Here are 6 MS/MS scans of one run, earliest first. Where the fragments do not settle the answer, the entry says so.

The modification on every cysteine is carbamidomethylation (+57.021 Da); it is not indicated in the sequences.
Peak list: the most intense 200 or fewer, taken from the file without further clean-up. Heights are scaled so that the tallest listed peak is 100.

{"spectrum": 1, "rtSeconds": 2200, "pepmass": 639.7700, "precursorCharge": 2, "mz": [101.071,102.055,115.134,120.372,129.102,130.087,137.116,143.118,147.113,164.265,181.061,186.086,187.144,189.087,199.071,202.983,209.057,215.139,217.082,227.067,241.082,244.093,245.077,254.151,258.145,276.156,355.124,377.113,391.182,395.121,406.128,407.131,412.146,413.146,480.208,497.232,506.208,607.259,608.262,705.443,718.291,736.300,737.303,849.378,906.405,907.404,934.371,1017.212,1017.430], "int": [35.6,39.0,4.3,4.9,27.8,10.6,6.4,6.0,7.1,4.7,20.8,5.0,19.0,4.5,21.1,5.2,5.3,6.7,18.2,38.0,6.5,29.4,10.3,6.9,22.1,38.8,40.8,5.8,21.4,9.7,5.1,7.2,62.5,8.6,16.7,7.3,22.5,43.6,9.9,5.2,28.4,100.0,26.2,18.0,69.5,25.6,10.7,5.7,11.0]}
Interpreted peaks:
147.113 → y1
276.156 → y2
391.182 → y3
506.208 → y4
607.259 → y5
736.300 → y6
849.378 → y7
906.405 → y8
245.077 → b2
129.102 → y1-H2O
130.087 → y1-NH3
258.145 → y2-H2O
718.291 → y6-H2O
1017.430 → y9-NH3
227.067 → b2-H2O
355.124 → b3-H2O
412.146 → b4-H2O
102.055 → a1
217.082 → a2
186.086 → QG internal
244.093 → DQ internal
101.071 → immonium Q
413.146 → b4-H2O isotope
608.262 → y5 isotope
737.303 → y6 isotope
907.404 → y8 isotope
ID: EDQGIETDDEK (confidence 0.99)
Mods: none
Monoisotopic mass: 1277.5259 Da
Precursor error: -0.4 ppm
From protein: Rab GTPase-activating protein 1-like, isoform 10 (RABGAP1L, B7ZAP0)
Stretches of unproven order: E1-D2

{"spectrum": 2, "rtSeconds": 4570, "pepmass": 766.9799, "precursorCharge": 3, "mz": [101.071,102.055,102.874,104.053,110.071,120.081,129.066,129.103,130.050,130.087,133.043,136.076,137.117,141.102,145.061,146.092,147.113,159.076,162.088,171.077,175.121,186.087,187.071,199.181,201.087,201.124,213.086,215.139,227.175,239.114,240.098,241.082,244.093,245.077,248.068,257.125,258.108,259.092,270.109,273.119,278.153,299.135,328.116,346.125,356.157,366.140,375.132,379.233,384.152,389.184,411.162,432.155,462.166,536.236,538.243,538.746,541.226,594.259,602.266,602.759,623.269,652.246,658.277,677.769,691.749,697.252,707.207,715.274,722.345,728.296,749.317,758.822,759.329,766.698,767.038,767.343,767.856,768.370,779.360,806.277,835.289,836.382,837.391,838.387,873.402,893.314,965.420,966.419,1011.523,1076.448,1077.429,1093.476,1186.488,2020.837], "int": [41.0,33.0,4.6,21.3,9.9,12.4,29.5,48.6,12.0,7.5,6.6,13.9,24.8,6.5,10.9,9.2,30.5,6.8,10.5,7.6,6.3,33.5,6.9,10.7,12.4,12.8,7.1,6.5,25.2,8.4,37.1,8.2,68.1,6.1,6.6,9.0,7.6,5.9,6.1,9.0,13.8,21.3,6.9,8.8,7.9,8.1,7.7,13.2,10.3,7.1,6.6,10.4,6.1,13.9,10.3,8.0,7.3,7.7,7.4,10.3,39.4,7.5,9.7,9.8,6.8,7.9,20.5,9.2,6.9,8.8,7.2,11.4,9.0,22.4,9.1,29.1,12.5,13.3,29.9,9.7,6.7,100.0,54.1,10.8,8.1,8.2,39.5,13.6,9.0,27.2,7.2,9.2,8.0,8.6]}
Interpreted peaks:
147.113 → y1
278.153 → y2
536.236 → y4
623.269 → y5
722.345 → y6
779.360 → y7
836.382 → y8
965.420 → y9
1093.476 → y10
129.066 → b2
244.093 → b3
375.132 → b4
432.155 → b5
707.207 → b7
806.277 → b8
893.314 → b9
129.103 → y1-H2O
130.087 → y1-NH3
389.184 → y3-H2O
1076.448 → y10-NH3
538.243 → y10-H2O++
602.266 → y11-H2O++
602.759 → y11-NH3++
1077.429 → y20-NH3++
101.071 → a2
145.061 → SG internal
159.076 → EG-CO internal
186.087 → GQ internal
187.071 → EG internal
240.098 → QE-H2O internal
241.082 → EE-H2O internal
257.125 → QQ internal
258.108 → QE internal
259.092 → EE internal
273.119 → SGQ internal
328.116 → SEE-H2O internal
346.125 → SEE internal
462.166 → N(+0.98)CVS internal
102.055 → immonium E
104.053 → immonium M
133.043 → immonium C(cam)
538.746 → y10-H2O++ isotope
837.391 → y8 isotope
838.387 → y8 2nd isotope
966.419 → y9 isotope
ID: AGDMGN(+0.98)CVSGQQQEGGVSEEMK (confidence 0.99)
Mods: deamidation on N6
Monoisotopic mass: 2297.9199 Da
Precursor error: -0.9 ppm
From protein: Raftlin (RFTN1, Q14699)
Stretches of unproven order: A1-G2, N6-C7, G10-Q12

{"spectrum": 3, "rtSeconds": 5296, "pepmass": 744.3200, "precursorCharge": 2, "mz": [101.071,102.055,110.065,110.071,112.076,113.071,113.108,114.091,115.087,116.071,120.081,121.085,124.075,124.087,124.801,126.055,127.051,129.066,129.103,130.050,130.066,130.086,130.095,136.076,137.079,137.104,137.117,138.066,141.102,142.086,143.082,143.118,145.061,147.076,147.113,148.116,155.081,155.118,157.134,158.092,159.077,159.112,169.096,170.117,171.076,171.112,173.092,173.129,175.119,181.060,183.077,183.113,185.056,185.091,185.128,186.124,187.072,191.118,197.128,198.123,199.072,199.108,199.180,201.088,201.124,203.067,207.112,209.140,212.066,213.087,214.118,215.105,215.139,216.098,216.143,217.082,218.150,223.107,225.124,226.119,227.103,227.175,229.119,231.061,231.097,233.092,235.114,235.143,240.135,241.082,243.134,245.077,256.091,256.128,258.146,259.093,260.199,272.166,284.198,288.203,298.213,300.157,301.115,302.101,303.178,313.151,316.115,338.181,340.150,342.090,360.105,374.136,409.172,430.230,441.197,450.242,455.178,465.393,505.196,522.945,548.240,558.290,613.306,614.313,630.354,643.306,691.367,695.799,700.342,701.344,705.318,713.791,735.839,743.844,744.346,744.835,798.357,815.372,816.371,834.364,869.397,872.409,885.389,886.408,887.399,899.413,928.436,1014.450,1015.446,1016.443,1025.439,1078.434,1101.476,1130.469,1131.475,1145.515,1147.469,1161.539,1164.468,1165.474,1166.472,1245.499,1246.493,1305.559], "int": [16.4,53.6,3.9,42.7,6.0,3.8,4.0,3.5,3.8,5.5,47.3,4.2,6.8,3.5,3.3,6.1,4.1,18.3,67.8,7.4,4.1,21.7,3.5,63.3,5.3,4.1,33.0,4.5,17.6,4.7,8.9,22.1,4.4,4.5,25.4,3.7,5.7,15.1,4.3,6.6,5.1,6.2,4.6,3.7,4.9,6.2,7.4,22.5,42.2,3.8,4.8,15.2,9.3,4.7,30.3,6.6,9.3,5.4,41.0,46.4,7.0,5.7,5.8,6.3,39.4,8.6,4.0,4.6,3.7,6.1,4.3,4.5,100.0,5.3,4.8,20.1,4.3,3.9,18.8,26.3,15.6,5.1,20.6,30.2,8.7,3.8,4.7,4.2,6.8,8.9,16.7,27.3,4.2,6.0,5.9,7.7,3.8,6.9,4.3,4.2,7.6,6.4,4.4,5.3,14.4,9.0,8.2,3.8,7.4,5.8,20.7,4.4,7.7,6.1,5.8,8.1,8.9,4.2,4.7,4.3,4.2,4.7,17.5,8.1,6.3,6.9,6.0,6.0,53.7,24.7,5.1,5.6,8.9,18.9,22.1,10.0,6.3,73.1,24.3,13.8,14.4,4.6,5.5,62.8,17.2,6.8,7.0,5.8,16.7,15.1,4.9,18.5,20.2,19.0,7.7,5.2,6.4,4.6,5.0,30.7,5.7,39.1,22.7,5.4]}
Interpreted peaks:
175.119 → y1
303.178 → y2
450.242 → y3
613.306 → y4
700.342 → y5
815.372 → y6
886.408 → y7
1015.446 → y8
1130.469 → y9
1245.499 → y10
243.134 → b2
158.092 → y1-NH3
225.124 → b2-H2O
340.150 → b3-H2O
455.178 → b4-H2O
102.055 → a1
215.139 → a2
316.115 → DEA internal
342.090 → DDE-H2O internal
360.105 → DDE internal
101.071 → immonium Q
120.081 → immonium F
136.076 → immonium Y
121.085 → immonium F isotope
137.079 → immonium Y isotope
216.143 → a2 isotope
614.313 → y4 isotope
701.344 → y5 isotope
816.371 → y6 isotope
1016.443 → y8 isotope
1131.475 → y9 isotope
1246.493 → y10 isotope
ID: EIDDEAN(+0.98)SYFQR (confidence 0.99)
Mods: deamidation on N7
Monoisotopic mass: 1486.6212 Da
Precursor error: +2.8 ppm
From protein: CCR4-NOT transcription complex subunit 1 (CNOT1, A5YKK6)
Stretches of unproven order: E1-I2

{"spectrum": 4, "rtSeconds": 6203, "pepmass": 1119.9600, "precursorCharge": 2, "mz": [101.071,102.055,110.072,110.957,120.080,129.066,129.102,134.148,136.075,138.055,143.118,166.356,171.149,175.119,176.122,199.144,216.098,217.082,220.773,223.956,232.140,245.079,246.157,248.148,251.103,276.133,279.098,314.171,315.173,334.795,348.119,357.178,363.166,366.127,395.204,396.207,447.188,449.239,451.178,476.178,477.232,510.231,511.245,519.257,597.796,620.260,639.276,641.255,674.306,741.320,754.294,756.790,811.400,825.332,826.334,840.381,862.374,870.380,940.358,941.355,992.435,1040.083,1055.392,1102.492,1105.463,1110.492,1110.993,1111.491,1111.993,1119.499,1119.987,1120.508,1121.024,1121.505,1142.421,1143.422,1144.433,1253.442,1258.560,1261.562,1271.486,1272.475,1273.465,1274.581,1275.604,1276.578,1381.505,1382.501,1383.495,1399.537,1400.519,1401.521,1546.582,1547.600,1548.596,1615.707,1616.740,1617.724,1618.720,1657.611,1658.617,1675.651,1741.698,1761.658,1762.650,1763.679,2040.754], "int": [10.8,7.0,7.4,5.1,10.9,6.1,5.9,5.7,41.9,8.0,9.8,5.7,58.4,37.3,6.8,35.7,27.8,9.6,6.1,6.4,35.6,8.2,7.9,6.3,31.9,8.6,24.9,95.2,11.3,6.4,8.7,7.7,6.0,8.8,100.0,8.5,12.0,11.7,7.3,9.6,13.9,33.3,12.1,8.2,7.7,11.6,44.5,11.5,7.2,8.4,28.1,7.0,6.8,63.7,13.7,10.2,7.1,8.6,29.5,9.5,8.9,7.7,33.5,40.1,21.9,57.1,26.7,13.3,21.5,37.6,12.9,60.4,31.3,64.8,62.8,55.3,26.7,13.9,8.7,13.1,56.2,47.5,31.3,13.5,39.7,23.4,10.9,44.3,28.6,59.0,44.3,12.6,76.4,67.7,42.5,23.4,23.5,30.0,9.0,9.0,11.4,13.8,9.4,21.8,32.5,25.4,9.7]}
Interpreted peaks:
175.119 → y1
232.140 → y2
395.204 → y3
510.231 → y4
639.276 → y5
754.294 → y6
825.332 → y7
940.358 → y8
1055.392 → y9
1142.421 → y10
1271.486 → y11
1399.537 → y12
1546.582 → y13
1761.658 → y15
199.144 → b2
314.171 → b3
477.232 → b4
1253.442 → y11-H2O
1381.505 → y12-H2O
1382.501 → y12-NH3
1657.611 → y14-NH3
674.306 → b6-H2O
171.149 → a2
449.239 → a4
216.098 → SQ internal
217.082 → ES internal
245.079 → DE internal
251.103 → YS internal
276.133 → QF internal
279.098 → DY internal
348.119 → DYS-H2O internal
363.166 → SQF internal
366.127 → DYS internal
101.071 → immonium Q
102.055 → immonium E
120.080 → immonium F
136.075 → immonium Y
176.122 → y1 isotope
315.173 → b3 isotope
396.207 → y3 isotope
826.334 → y7 isotope
941.355 → y8 isotope
1143.422 → y10 isotope
1144.433 → y10 2nd isotope
1383.495 → y12-NH3 isotope
1658.617 → y14-NH3 isotope
1762.650 → y15 isotope
ID: VVDYSQFQESDDADEDYGR at M+1 (confidence 0.65) / VVDYSQ(+0.98)FQESDDADEDYGR (confidence 0.25)
A deamidated peptide is hard to tell from a heavier isotope of the unmodified one.
From protein: Nuclear ubiquitous casein and cyclin-dependent kinase substrate 1 (NUCKS1, Q9H1E3)

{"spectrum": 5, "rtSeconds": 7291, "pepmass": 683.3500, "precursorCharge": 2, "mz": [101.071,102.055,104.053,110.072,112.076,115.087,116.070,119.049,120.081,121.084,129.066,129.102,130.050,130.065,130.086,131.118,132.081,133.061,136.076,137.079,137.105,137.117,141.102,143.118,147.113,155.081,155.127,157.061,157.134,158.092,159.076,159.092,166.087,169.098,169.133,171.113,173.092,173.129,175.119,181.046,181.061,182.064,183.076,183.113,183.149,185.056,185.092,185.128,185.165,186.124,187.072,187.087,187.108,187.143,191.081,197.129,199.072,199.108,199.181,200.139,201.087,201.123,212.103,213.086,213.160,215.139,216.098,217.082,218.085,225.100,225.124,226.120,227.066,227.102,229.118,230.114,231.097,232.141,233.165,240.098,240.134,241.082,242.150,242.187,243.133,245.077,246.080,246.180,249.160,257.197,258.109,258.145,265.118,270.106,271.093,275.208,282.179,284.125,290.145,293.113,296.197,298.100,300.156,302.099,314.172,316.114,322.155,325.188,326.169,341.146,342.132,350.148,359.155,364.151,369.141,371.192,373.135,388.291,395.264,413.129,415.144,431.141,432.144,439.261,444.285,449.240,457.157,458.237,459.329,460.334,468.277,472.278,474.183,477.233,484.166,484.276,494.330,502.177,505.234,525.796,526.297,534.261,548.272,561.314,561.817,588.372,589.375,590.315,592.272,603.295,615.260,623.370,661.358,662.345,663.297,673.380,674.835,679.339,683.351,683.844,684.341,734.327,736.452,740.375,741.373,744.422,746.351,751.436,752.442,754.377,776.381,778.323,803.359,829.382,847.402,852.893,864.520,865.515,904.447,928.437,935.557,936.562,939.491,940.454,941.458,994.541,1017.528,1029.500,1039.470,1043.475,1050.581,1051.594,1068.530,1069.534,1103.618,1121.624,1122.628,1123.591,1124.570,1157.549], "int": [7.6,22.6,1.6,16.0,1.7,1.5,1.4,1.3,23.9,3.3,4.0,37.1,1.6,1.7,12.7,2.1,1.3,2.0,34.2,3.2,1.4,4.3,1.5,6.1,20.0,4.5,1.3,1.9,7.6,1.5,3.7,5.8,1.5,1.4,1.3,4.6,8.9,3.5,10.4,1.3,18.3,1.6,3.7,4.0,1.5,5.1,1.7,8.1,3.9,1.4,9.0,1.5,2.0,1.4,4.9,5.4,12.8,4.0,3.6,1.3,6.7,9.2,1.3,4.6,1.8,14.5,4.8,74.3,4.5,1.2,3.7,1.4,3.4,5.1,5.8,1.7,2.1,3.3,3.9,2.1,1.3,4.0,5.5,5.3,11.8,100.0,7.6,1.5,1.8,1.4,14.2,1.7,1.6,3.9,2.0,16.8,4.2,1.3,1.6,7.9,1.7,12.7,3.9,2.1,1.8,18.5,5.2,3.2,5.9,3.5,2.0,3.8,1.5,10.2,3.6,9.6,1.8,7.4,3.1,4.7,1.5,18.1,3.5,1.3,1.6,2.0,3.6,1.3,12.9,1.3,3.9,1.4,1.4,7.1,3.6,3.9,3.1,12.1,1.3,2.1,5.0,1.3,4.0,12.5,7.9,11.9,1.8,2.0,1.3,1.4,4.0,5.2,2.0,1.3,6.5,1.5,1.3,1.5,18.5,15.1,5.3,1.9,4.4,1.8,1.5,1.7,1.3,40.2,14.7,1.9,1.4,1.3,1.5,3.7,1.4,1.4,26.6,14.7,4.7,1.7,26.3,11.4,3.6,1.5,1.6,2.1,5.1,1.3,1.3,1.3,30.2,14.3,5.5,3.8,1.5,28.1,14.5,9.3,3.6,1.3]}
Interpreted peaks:
147.113 → y1
275.208 → y2
388.291 → y3
459.329 → y4
588.372 → y5
751.436 → y6
864.520 → y7
935.557 → y8
468.277 → y8++
1050.581 → y9
525.796 → y9++
1121.624 → y10
561.314 → y10++
245.077 → b2
316.114 → b3
431.141 → b4
502.177 → b5
615.260 → b6
778.323 → b7
129.102 → y1-H2O
130.086 → y1-NH3
257.197 → y2-H2O
1103.618 → y10-H2O
227.066 → b2-H2O
298.100 → b3-H2O
413.129 → b4-H2O
484.166 → b5-H2O
217.082 → a2
474.183 → a5
674.835 → precursor-NH3++
683.351 → precursor++
157.134 → AL-CO internal
159.076 → AD-CO internal
173.092 → EA-CO internal
183.076 → EA-H2O internal
185.128 → AL internal
187.072 → AD internal
201.087 → EA internal
242.187 → LK internal
258.109 → ADA internal
265.118 → YE-CO internal
293.113 → YE internal
300.156 → DAL internal
314.172 → EAL internal
364.151 → YEA internal
371.192 → ADAL internal
477.233 → ALYE internal
102.055 → immonium E
136.076 → immonium Y
137.079 → immonium Y isotope
218.085 → a2 isotope
246.080 → b2 isotope
432.144 → b4 isotope
460.334 → y4 isotope
561.817 → y10++ isotope
589.375 → y5 isotope
752.442 → y6 isotope
936.562 → y8 isotope
1122.628 → y10 isotope
ID: DEADALYEALKK (confidence 0.99)
Mods: none
Monoisotopic mass: 1364.6824 Da
Precursor error: +2.3 ppm
From protein: Apolipoprotein L3 (APOL3, O95236)
Stretches of unproven order: D1-E2

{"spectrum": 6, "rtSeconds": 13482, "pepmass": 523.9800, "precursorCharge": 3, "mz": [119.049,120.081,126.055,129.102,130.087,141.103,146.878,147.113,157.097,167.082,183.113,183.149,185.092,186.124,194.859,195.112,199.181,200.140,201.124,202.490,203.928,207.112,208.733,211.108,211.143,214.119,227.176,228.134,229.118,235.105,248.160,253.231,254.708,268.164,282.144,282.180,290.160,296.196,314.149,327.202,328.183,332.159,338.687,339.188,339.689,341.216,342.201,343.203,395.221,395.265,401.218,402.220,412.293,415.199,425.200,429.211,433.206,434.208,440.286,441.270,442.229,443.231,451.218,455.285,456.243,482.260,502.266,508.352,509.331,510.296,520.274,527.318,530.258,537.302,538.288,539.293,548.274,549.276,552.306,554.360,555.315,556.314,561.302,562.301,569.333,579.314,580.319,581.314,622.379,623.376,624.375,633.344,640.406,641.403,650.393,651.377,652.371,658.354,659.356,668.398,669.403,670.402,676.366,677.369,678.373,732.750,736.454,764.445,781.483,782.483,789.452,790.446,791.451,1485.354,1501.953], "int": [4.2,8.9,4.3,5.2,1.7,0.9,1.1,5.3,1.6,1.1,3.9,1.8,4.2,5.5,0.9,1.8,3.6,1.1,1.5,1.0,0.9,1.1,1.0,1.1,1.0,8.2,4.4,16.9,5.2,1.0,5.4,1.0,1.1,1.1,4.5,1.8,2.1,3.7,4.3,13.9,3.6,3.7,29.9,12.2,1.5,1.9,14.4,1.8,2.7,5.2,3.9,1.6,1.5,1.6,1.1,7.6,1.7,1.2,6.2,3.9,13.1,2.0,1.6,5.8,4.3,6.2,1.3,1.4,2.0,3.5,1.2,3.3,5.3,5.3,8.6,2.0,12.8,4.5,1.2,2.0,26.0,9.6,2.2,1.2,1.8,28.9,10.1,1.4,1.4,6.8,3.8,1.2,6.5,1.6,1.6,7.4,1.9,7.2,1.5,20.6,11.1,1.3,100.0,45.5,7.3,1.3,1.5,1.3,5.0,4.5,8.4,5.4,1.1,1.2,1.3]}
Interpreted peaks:
147.113 → y1
248.160 → y2
482.260 → y4
579.314 → y5
290.160 → y5++
676.366 → y6
338.687 → y6++
789.452 → y7
228.134 → b2
327.202 → b3
440.286 → b4
555.315 → b5
668.398 → b6
781.483 → b7
129.102 → y1-H2O
130.087 → y1-NH3
561.302 → y5-H2O
658.354 → y6-H2O
211.108 → b2-NH3
537.302 → b5-H2O
538.288 → b5-NH3
650.393 → b6-H2O
651.377 → b6-NH3
200.140 → a2
412.293 → a4
527.318 → a5
640.406 → a6
157.097 → PS-CO internal
167.082 → PS-H2O internal
183.149 → IP-CO internal
185.092 → PS internal
186.124 → NV-CO internal
195.112 → PP internal
199.181 → LI-CO internal
201.124 → LD-CO internal
211.143 → IP internal
214.119 → NV internal
227.176 → LI internal
229.118 → LD internal
282.144 → PPS internal
314.149 → PSF-H2O internal
332.159 → PSF internal
342.201 → LDL internal
429.211 → PPSF internal
433.206 → PSFT internal
441.270 → VLDL internal
442.229 → NVLD internal
455.285 → LDLI internal
530.258 → PPSFT internal
120.081 → immonium F
339.188 → y6++ isotope
339.689 → y6++ 2nd isotope
343.203 → LDL internal isotope
443.231 → NVLD internal isotope
539.293 → b5-NH3 isotope
556.314 → b5 isotope
562.301 → y5-H2O isotope
580.319 → y5 isotope
659.356 → y6-H2O isotope
669.403 → b6 isotope
670.402 → b6 2nd isotope
677.369 → y6 isotope
678.373 → y6 2nd isotope
782.483 → b7 isotope
ID: INVLDLIIPPSFTK (confidence 0.99)
Mods: none
Monoisotopic mass: 1568.9178 Da
Precursor error: +0.2 ppm
From protein: Titin (TTN, Q8WZ42)
Stretches of unproven order: I1-N2, S11-F12

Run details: Organism of origin: Homo sapiens. The sample: material: formalin-fixed paraffin-embedded tumor tissue; clinical group: diffuse large B-cell lymphoma; mixed: patient tumor and super-SILAC cell line standard; extract: tryptic peptides, strong anion exchange fractionation. Proteins were digested with trypsin. Dissociation method: HCD.